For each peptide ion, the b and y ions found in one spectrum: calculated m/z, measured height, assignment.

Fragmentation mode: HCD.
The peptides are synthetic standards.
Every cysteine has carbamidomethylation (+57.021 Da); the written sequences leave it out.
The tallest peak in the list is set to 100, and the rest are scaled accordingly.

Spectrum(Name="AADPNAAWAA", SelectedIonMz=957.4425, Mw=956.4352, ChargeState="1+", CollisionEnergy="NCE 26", msms={469.204: (21, "b_5+"), 540.241: (59, "b_6+"), 611.278: (100, "b_7+"), 700.341: (20, "y_7+"), 797.358: (69, "b_8+"), 868.395: (45, "b_9+")})

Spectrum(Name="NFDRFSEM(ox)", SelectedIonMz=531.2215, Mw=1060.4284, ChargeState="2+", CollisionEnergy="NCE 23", msms={166.053: (65, "y_1+"), 262.119: (28, "b_2+"), 295.096: (14, "y_2+"), 377.146: (3, "b_3+"), 382.128: (11, "y_3+"), 448.698: (2, "b_7++"), 474.200: (20, "y_7++"), 529.196: (7, "y_4+"), 533.247: (10, "b_4+"), 680.315: (14, "b_5+"), 685.297: (11, "y_5+"), 767.347: (24, "b_6+"), 800.324: (100, "y_6+"), 896.390: (61, "b_7+"), 947.393: (11, "y_7+")})

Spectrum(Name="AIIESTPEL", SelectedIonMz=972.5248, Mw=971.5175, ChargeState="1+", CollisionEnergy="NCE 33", msms={185.128: (42, "b_2+"), 261.145: (7, "y_2+"), 298.213: (40, "b_3+"), 358.197: (100, "y_3+"), 427.255: (22, "b_4+"), 459.245: (16, "y_4+"), 514.287: (3, "b_5+")})

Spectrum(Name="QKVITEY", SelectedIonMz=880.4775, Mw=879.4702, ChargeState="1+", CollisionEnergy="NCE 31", msms={257.161: (22, "b_2+"), 356.229: (100, "b_3+"), 412.171: (7, "y_3+"), 469.313: (17, "b_4+"), 570.361: (8, "b_5+"), 752.419: (4, "y_6+")})

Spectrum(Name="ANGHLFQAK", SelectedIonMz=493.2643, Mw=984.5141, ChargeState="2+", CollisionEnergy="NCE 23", msms={147.113: (29, "y_1+"), 186.087: (21, "b_2+"), 218.150: (26, "y_2+"), 243.109: (8, "b_3+"), 346.208: (12, "y_3+"), 372.214: (54, "y_6++"), 380.168: (30, "b_4+"), 400.724: (100, "y_7++"), 420.212: (3, "b_8++"), 457.746: (62, "y_8++"), 606.361: (55, "y_5+"), 640.320: (15, "b_6+"), 743.420: (18, "y_6+"), 768.379: (26, "b_7+"), 800.441: (46, "y_7+"), 839.416: (35, "b_8+")})

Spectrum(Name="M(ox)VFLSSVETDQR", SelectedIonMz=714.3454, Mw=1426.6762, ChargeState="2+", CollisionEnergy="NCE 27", msms={175.119: (4, "y_1+"), 247.111: (48, "b_2+"), 303.178: (26, "y_2+"), 394.180: (67, "b_3+"), 418.204: (4, "y_3+"), 507.264: (10, "b_4+"), 519.252: (9, "y_4+"), 591.293: (1, "y_10++"), 594.296: (4, "b_5+"), 648.295: (22, "y_5+"), 681.328: (3, "b_6+"), 747.363: (13, "y_6+"), 834.395: (35, "y_7+"), 921.427: (100, "y_8+"), 1034.511: (57, "y_9+"), 1181.580: (85, "y_10+"), 1280.648: (4, "y_11+")})

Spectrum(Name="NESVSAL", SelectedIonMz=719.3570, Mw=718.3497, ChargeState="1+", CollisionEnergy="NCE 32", msms={132.102: (1, "y_1+"), 203.139: (6, "y_2+"), 244.093: (100, "b_2+"), 290.171: (10, "y_3+"), 331.125: (37, "b_3+"), 389.239: (3, "y_4+"), 430.193: (4, "b_4+"), 517.225: (4, "b_5+"), 588.262: (3, "b_6+")})

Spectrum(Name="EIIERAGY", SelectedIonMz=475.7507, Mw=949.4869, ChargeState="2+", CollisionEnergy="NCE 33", msms={182.081: (24, "y_1+"), 239.103: (7, "y_2+"), 243.134: (11, "b_2+"), 310.140: (2, "y_3+"), 354.687: (7, "y_6++"), 466.241: (29, "y_4+"), 595.283: (85, "y_5+"), 641.362: (1, "b_5+"), 708.367: (100, "y_6+"), 769.420: (3, "b_7+"), 821.452: (3, "y_7+")})

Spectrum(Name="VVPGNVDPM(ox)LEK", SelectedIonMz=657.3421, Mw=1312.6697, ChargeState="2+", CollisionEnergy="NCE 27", msms={199.144: (4, "b_2+"), 558.274: (100, "y_10++"), 607.808: (1, "y_11++"), 633.328: (12, "y_5+"), 748.355: (5, "y_6+"), 847.423: (2, "y_7+"), 961.466: (2, "y_8+"), 1018.487: (4, "y_9+"), 1115.540: (9, "y_10+")})

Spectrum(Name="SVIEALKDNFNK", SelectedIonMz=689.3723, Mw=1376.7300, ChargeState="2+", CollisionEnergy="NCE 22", msms={147.113: (18, "y_1+"), 187.108: (24, "b_2+"), 261.156: (15, "y_2+"), 300.192: (17, "b_3+"), 408.224: (5, "y_3+"), 429.234: (12, "b_4+"), 475.259: (4, "y_8++"), 500.271: (22, "b_5+"), 522.267: (24, "y_4+"), 539.780: (27, "y_9++"), 596.322: (100, "y_10++"), 613.356: (14, "b_6+"), 637.294: (24, "y_5+"), 741.451: (4, "b_7+"), 765.389: (28, "y_6+"), 856.477: (18, "b_8+"), 878.473: (21, "y_7+"), 949.510: (21, "y_8+"), 970.520: (4, "b_9+"), 1078.553: (29, "y_9+"), 1117.589: (10, "b_10+"), 1191.637: (12, "y_10+"), 1231.632: (7, "b_11+")})

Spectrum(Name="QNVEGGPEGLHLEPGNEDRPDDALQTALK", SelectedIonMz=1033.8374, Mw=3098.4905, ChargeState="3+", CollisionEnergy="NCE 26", msms={147.113: (27, "y_1+"), 243.109: (45, "b_2+"), 260.197: (27, "y_2+"), 331.234: (9, "y_3+"), 342.177: (27, "b_3+"), 432.282: (18, "y_4+"), 614.338: (27, "y_11++"), 671.852: (9, "y_12++"), 744.461: (27, "y_7+"), 859.488: (9, "y_8+"), 870.432: (100, "y_16++"), 934.953: (27, "y_17++"), 991.495: (45, "y_18++"), 1060.024: (45, "y_19++"), 1145.077: (18, "y_21++"), 1231.607: (9, "b_12+"), 1258.125: (18, "y_23++"), 1286.635: (9, "y_24++"), 1315.146: (18, "y_25++"), 1360.649: (18, "b_13+"), 1379.668: (9, "y_26++")})